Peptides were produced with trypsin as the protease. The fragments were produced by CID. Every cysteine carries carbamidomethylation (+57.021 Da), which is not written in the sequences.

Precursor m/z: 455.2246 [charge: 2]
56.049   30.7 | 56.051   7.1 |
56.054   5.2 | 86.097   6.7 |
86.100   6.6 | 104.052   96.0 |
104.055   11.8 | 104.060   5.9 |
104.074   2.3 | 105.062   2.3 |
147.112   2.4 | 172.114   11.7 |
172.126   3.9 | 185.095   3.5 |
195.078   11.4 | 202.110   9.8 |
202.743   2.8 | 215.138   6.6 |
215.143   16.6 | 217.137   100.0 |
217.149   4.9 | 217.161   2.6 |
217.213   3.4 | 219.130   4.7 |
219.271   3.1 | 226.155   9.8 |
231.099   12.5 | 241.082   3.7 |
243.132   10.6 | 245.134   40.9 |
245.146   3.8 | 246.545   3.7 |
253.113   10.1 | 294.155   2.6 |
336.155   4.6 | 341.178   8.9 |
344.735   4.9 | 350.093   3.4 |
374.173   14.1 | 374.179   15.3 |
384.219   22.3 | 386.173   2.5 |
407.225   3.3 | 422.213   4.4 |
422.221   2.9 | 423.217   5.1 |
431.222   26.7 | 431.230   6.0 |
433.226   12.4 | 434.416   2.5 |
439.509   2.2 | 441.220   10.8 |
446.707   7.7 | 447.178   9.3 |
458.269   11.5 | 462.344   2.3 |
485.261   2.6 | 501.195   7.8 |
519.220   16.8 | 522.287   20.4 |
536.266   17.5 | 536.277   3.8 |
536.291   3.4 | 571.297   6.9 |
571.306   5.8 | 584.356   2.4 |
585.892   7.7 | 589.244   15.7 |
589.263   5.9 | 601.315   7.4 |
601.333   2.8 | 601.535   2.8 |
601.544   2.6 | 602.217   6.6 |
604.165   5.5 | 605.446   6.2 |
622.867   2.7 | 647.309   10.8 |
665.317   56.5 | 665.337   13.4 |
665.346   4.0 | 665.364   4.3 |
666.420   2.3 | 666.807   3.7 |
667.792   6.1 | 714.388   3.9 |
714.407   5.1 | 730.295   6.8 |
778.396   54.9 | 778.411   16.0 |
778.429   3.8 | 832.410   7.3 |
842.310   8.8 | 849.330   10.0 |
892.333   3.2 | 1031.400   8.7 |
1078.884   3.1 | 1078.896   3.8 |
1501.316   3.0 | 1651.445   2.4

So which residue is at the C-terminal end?
K (lysine).

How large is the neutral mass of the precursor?
Result 908.435 Da; calc: (m/z − 1.00728) × 2.

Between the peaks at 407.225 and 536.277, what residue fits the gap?
Observed difference: 129.052. Matching residue: glutamate (E). Residue mass: 129.043.

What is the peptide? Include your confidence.
MLEEIM[Oxidation]K
Match confidence: 0.98
Could also be: -

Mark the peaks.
{"a2": 217.137, "imm M": 104.052, "y5": 665.317, "y6": 778.396, "b2": 245.134, "b3": 374.173, "y5-H2O": 647.309, "prec-NH3++": 446.707, "y5-CH4SO": 601.315, "imm L/I": 86.097, "y4": 536.277, "y3": 407.225, "int. LEEI": 485.261, "y1": 147.112}

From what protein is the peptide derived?
Fibrinogen gamma chain (FGG, P02679), residues 115 to 121.

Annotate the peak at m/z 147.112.
Ion: y1. m/z: 147.112. Corresponds to the last residue (K), charge 1+.

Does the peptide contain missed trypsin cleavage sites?
Zero missed sites.

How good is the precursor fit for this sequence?
The error is -0.1 ppm, given a calculated m/z of 455.2246.